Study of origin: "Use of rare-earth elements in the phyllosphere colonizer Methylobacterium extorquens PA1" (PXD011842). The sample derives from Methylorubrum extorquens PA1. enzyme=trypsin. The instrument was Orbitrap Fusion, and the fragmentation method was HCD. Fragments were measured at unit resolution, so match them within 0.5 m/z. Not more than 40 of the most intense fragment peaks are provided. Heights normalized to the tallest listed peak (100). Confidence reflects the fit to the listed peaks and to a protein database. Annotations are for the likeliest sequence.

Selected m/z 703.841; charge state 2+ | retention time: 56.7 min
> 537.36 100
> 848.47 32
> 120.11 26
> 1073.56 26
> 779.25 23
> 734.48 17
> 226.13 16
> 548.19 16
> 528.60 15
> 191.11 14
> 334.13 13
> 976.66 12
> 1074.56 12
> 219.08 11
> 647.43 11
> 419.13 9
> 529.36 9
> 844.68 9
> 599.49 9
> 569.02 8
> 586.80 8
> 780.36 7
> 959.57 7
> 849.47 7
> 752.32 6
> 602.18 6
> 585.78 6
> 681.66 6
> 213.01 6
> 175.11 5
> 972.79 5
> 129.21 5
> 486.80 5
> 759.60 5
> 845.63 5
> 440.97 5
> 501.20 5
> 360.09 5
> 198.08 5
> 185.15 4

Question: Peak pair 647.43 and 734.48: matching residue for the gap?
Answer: The two peaks differ by 87.05; this matches serine (S), residue mass 87.03.

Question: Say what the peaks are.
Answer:
| m/z | ion |
|---|---|
| 175.11 | y1 +R |
| 419.13 | y3 +ML |
| 548.19 | y4 +E |
| 647.43 | y5 +V |
| 734.48 | y6 +S |
| 848.47 | y7 +N |
| 976.66 | y8 +Q |
| 1073.56 | y9 +P |
| 537.36 | y9^2 |
| 219.08 | b2 +FA |
| 334.13 | b3 +D |
| 959.57 | y8-NH3 |
| 585.78 | y10-H2O^2 |
| 191.11 | a2 |
| 849.47 | y7 iso1 |
| 1074.56 | y9 iso1 |

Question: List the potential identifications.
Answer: FADPQNSVEMLR
Confidence: 99%